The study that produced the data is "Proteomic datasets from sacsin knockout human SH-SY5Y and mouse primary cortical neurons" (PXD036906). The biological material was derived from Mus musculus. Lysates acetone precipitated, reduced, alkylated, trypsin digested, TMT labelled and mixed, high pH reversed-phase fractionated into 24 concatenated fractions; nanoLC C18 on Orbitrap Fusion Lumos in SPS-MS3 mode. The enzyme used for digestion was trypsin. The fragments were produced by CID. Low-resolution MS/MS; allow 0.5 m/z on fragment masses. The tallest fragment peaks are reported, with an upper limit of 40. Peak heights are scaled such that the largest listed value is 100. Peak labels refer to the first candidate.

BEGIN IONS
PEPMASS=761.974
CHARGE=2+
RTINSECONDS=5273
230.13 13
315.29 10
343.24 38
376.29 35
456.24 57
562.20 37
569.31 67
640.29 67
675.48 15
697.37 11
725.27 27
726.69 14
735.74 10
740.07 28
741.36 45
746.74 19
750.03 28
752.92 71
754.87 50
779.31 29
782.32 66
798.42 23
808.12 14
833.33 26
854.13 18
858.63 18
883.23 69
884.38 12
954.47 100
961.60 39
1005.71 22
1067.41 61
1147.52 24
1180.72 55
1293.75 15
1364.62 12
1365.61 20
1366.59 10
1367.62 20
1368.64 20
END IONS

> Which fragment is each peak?
376.29 = y1 +K[+229.1629], 562.20 = y2 +W, 725.27 = y3 +Y, 782.32 = y4 +G, 883.23 = y5 +T, 954.47 = y6 +A, 1067.41 = y7 +L, 1180.72 = y8 +L, 343.24 = b1 +[+229.1629]-L, 456.24 = b2 +L, 569.31 = b3 +L, 640.29 = b4 +A, 741.36 = b5 +T, 798.42 = b6 +G, 961.60 = b7 +Y, 1147.52 = b8 +W, 315.29 = a1, 752.92 = parent-H2O 2+, 884.38 = y5 isotope

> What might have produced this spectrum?
1. [+229.1629]-LLLATGYWK[+229.1629] [99%]

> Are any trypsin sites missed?
Zero.

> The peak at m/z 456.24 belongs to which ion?
Peak at m/z 456.24, assigned b2: the first 2 residues (LL), charge 1+.

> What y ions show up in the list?
y1, y2, y3, y4, y5, y6, y7 and y8.